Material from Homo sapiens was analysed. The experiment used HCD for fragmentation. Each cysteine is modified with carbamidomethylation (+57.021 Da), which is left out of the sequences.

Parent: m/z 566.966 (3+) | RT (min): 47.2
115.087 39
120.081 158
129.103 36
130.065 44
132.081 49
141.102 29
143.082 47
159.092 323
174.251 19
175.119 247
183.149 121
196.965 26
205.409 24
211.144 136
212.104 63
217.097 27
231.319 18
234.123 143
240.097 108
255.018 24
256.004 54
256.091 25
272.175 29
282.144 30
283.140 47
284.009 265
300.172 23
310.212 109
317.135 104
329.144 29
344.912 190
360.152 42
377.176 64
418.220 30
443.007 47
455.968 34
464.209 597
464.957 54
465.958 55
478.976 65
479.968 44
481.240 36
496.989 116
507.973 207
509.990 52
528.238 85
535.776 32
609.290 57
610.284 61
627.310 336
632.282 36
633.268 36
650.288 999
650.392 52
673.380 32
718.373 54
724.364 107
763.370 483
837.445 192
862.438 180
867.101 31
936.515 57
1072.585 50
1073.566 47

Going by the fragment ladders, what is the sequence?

From precursor m/z 566.966 and charge 3+, the neutral mass comes to 1697.876 Da.

The y series is read from the C-terminus and starts from water plus a proton (19.018):
y1 175.119: +156.101 = R
y3 377.176: +202.057 = a gap consistent with D + S
y4 464.209: +87.033 = S
y5 650.288: +186.079 = W
y6 763.370: +113.082 = L/I
y7 862.438: +99.068 = V
y9 1072.585: +210.147 = a gap consistent with L/I + P
Mass difference, last y ion to MH+: 626.30 = a gap, left open

The b-ion series, read from the N-terminus, with a start of 1.007 (one proton):
b2 143.082: +142.075 = a gap consistent with A + A
b ion 528.238: +385.156 = a gap, left open
b ion 627.310: +99.072 = V
b ion 724.364: +97.054 = P
b ion 837.445: +113.081 = L/I
b ion 936.515: +99.070 = V

So far the sequence reads <142.075><385.156>VPLVLWS<202.057>R, with masses in place of the unread parts. I and L are not distinguished.

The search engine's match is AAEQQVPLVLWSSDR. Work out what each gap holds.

AA weighs 142.074, for the gap of 142.075.
EQQ weighs 385.160, for the gap of 385.156.
SD weighs 202.059, for the gap of 202.057.
Peptide mass: 1697.874 Da (calculated).

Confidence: high, 99%
Assignments: 115.087 [a2]; 143.082 [b2]; 159.092 [imm W]; 175.119 [y1]; 183.149 [int. PL-CO]; 211.144 [int. PL]; 272.175 [int. LW-CO]; 300.172 [int. LW]; 310.212 [int. VPL]; 317.135 [y5-NH3^2]; 329.144 [int. AEQ]; 360.152 [y3-NH3]; 377.176 [y3]; 464.209 [y4]; 528.238 [b5]; 609.290 [b6-H2O]; 610.284 [b6-NH3]; 627.310 [b6]; 632.282 [y5-H2O]; 633.268 [y5-NH3]; 650.288 [y5]; 724.364 [b7]; 763.370 [y6]; 837.445 [b8]; 862.438 [y7]; 936.515 [b9]; 1072.585 [y9]